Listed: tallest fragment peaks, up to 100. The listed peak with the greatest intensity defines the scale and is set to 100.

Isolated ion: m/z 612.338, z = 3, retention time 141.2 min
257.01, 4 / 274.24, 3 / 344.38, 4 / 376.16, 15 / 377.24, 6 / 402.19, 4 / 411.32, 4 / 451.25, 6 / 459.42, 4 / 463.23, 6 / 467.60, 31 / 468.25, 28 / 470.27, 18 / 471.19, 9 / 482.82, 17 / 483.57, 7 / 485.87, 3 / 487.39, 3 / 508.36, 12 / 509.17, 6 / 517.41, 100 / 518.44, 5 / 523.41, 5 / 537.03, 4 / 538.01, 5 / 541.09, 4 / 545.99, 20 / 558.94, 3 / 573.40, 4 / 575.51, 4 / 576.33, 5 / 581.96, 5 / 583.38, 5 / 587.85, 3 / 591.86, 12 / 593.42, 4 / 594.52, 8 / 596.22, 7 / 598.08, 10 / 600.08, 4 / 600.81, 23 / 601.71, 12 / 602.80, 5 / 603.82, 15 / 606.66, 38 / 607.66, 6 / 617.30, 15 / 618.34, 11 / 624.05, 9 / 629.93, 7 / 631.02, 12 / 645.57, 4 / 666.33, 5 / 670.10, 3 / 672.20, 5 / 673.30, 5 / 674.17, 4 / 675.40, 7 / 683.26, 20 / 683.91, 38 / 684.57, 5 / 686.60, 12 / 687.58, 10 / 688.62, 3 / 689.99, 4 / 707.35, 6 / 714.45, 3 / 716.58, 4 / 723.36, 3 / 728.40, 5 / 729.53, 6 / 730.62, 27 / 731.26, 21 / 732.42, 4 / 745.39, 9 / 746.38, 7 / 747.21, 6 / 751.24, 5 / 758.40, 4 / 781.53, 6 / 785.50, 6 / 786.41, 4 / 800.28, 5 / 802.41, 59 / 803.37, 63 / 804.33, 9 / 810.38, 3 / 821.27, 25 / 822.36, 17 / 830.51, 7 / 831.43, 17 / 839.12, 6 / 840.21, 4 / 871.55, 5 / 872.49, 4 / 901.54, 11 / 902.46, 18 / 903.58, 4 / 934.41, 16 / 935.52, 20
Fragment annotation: y4 = 470.27, y5 = 617.30, y6 = 745.39, y7 = 802.41, y8 = 901.54, y8(2+) = 451.25, b5 = 707.35, b6 = 821.27, b7 = 934.41, b7(2+) = 467.60, b8(2+) = 517.41, b9(2+) = 545.99, b11(2+) = 683.26, b14(2+) = 831.43, b6-H2O = 803.37, y11(2+) or b10-H2O(2+) = 600.81, prec-H2O(3+) = 606.66, b6 M+1 = 822.36
Ranked matches:
1. [TMT6plex]-FDGSANLVGQFPVVR: 99%
PTMs: a TMT 6/10/11-plex tag on the N-terminus
Elemental formula: C81[13C]4H132N21[15N]O23
Monoisotopic mass: 1833.9940 Da
Explained intensity: 45%
Bond coverage: 8 of 14
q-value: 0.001
Source protein: Collagen alpha-3(VI) chain (COL6A3, P12111)
Protein positions: 842-856
Protein's organism: Homo sapiens
Specificity: one end was not made by the enzyme
Residues whose order the peaks leave open: F1-A5, P12-V14

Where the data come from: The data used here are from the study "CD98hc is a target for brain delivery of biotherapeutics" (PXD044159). Biological source: Homo sapiens. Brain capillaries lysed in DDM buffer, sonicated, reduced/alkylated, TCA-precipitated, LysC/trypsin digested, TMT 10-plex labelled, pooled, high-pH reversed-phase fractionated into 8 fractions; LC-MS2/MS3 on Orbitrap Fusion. The sample was digested using trypsin. Setup: Orbitrap Fusion, CID. Fragment masses are of low resolution, good to about 0.5 m/z.